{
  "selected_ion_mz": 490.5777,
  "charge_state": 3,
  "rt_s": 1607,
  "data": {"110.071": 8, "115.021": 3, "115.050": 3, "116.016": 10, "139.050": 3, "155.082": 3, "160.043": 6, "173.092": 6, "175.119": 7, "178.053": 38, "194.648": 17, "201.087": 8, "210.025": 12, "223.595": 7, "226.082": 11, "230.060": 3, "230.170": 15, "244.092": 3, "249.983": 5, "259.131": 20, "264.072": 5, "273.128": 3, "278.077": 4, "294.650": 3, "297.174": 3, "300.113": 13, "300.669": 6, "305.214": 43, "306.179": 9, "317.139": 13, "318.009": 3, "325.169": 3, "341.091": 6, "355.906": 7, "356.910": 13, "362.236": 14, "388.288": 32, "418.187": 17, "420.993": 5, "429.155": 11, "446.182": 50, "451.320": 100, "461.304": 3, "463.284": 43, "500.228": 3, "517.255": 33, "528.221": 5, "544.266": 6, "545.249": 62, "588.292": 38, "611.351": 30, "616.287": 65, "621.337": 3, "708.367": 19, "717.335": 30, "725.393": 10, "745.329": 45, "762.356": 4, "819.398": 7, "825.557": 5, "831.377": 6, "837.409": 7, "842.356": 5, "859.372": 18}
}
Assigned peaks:
| m/z | ion |
|---|---|
| 451.320 | y1 |
| 611.351 | y2 |
| 306.179 | y2²⁺ |
| 725.393 | y3 |
| 317.139 | b2 |
| 446.182 | b3 |
| 223.595 | b3²⁺ |
| 545.249 | b4 |
| 273.128 | b4²⁺ |
| 616.287 | b5 |
| 745.329 | b6 |
| 859.372 | b7 |
| 708.367 | y3-NH3 |
| 837.409 | y4-NH3 |
| 300.113 | b2-NH3 |
| 429.155 | b3-NH3 |
| 528.221 | b4-NH3 |
| 418.187 | a3 |
| 517.255 | a4 |
| 588.292 | a5 |
| 717.335 | a6 |
| 831.377 | a7 |
| 173.092 | internal AE-CO |
| 201.087 | internal AE |
| 226.082 | internal EN-H2O |
| 244.092 | internal EN |
| 305.214 | cleaved tag |
Match: C[Carbamidomethyl]REVAENC[Carbamidomethyl]K[TMTpro] [high, 99%]
Mods: carbamidomethylation on C1, carbamidomethylation on C8 and a TMTpro tag on K9
Formula: C52[13C]7H101N17[15N]2O20S2
Theoretical neutral mass: 1468.7087 Da
Error: +1.7 ppm
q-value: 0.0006
Organism: Mus musculus
Neutral mass: 1468.711 Da
Residues the ladder does not order: C1-R2

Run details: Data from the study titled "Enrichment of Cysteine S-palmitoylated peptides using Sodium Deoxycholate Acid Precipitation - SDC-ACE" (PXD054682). Species listed for the study: Acyrthosiphon pisum and Mus musculus. Carbonate membrane enrichment, NEM blocking of free cysteines, Lys-C/trypsin digestion, TMTpro labelling, SDC acid precipitation, DTT de-palmitoylation and iodoacetamide alkylation, high-pH RP fractionation into 20 fractions; nanoLC C18, Orbitrap Exploris 480, HCD. Sample details: material: tissue membrane protein fraction (pooled TMT mix of six tissues); tmt channels: kidney, heart, brain, liver, brown adipose tissue, white adipose tissue (2 replicates each), tissue mixture; extract: SDC-ACE enriched de-palmitoylated peptides; method: TMTpro labelling, high pH RP fractionation, Orbitrap Exploris 480, HCD; fraction: high pH fraction 04. Protein digestion was performed with trypsin. Fragmentation: HCD.